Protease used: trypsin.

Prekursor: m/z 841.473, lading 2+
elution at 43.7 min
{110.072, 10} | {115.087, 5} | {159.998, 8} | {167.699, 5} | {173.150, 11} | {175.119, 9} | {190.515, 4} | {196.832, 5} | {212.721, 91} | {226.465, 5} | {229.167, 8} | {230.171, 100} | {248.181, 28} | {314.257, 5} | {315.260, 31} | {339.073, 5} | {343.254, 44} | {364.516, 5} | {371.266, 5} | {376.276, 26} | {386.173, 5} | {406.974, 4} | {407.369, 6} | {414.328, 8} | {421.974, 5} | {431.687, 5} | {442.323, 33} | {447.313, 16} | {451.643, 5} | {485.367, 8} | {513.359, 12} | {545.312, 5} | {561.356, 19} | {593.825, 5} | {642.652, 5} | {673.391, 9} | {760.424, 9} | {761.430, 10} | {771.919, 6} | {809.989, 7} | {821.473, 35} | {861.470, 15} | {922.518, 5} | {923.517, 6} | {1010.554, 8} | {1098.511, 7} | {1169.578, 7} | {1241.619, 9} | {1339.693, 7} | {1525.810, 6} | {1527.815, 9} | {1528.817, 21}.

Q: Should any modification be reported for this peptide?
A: Yes, the peptide bears a TMT 6/10/11-plex tag on the N-terminus, carbamidomethylation on C4 and a TMT 6/10/11-plex tag on K11.

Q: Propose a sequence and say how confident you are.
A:
#1 [TMT6plex]-IVAC[Carbamidomethyl]STPYNAK[TMT6plex] 99%

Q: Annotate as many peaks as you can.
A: 230.171 = cleaved tag; 315.260 = a_1; 343.254 = b_1; 376.276 = y_1; 414.328 = a_2; 442.323 = b_2; 447.313 = y_2; 485.367 = a_3; 513.359 = b_3; 561.356 = y_3; 673.391 = b_4; 760.424 = b_5; 821.473 = y_5; 861.470 = b_6; 922.518 = y_6; 923.517 = y_6 isotope; 1169.578 = y_8; 1339.693 = y_10

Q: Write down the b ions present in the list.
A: b1, b2, b3, b4, b5 and b6.